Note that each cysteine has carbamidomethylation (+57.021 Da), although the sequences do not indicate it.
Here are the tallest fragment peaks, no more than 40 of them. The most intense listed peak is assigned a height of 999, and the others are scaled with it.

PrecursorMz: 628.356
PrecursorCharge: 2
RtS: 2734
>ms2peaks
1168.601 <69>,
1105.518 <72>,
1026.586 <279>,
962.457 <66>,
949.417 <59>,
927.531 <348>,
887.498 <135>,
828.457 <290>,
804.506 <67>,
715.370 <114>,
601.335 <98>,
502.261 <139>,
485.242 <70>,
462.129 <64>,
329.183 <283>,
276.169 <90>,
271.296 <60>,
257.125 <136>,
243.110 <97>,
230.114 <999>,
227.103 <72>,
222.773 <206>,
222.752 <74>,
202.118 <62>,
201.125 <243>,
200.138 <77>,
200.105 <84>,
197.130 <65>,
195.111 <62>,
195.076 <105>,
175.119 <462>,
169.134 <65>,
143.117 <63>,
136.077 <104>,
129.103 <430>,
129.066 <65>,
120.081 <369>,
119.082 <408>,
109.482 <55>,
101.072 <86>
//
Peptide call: TQVVLNVPETR (confidence 99%)
Mods: none
Bonds covered: 8 of 10
Organism: Homo sapiens
Observed mass: 1254.697 Da
Order not fixed by the main ion series: T1-Q2, P8-E9
Ions assigned: [(101.072, "Imm-Q"), (169.134, "int. VP-28"), (175.119, "y1"), (197.130, "int. VP"), (202.118, "a2"), (227.103, "int. PE"), (230.114, "b2"), (276.169, "y2"), (329.183, "b3"), (485.242, "y4-17"), (502.261, "y4"), (601.335, "y5"), (715.370, "y6"), (828.457, "y7"), (927.531, "y8"), (1026.586, "y9")]

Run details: Organism(s): Homo sapiens. Recorded for this sample: material: colon tissue; method: LC-MS/MS, Q Exactive HF. Fragment ions were generated by HCD.